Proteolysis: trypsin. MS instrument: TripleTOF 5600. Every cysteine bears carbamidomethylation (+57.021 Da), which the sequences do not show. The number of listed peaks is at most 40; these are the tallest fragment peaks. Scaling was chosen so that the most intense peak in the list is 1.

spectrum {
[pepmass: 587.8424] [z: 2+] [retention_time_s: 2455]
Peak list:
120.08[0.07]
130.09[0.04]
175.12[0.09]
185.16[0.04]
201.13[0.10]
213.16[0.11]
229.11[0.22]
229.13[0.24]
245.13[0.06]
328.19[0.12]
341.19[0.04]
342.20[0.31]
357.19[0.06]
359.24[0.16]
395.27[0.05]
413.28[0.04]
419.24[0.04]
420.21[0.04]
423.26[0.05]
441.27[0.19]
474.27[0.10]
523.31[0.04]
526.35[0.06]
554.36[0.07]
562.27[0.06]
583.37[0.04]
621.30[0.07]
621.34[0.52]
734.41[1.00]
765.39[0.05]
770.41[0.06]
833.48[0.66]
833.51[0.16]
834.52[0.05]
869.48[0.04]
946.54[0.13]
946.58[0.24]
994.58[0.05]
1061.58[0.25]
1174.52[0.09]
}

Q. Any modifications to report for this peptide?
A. No, there is none to report.

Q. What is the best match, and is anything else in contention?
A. IDIVLFDALR
Match probability: 99%

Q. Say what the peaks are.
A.
mz,ion
734.41,y6
833.48,y7
621.34,y5
342.20,b3
1061.58,y9
946.58,y8
441.27,b4
359.24,y3
328.19,int. DIV
213.16,int. IV
474.27,y4
554.36,b5
423.26,b4-H2O
869.48,b8-H2O
185.16,int. IV-CO